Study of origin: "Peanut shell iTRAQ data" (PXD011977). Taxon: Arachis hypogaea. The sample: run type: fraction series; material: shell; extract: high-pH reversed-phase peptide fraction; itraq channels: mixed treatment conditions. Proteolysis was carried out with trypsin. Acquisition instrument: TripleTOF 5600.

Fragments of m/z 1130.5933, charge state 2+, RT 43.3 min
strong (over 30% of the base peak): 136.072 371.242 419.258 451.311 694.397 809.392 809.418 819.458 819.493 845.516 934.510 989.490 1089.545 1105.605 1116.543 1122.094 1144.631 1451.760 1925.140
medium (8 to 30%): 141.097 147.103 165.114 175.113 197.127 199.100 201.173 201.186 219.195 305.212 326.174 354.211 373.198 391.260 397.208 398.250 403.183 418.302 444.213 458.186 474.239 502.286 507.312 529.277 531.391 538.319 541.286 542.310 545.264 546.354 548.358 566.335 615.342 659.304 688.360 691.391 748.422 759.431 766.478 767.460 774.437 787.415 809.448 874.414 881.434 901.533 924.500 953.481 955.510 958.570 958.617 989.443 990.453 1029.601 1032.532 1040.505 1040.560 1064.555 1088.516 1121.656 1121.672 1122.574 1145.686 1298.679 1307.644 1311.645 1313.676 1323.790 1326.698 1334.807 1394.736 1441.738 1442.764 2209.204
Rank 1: (itraq8)-NFQDGSYPIDAVFMPVR - 99%
Elemental formula: C96[13C]7H154N25[15N]O29S
Monoisotopic mass: 2259.1301 Da
Intensity explained: 30%
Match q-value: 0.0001
Annotation: 326.174 -> internal PID, 354.211 -> y(3)-NH3, 371.242 -> y(3), 391.260 -> a(1), 419.258 -> b(1), 502.286 -> y(4), 538.319 -> a(2), 566.335 -> b(2), 694.397 -> b(3), 748.422 -> y(6), 809.418 -> b(4), 819.458 -> y(7), 934.510 -> y(8), 953.481 -> b(6), 1116.543 -> b(7), 1144.631 -> y(10), 1298.679 -> a(9), 1326.698 -> b(9), 1394.736 -> y(12), 1451.760 -> y(13)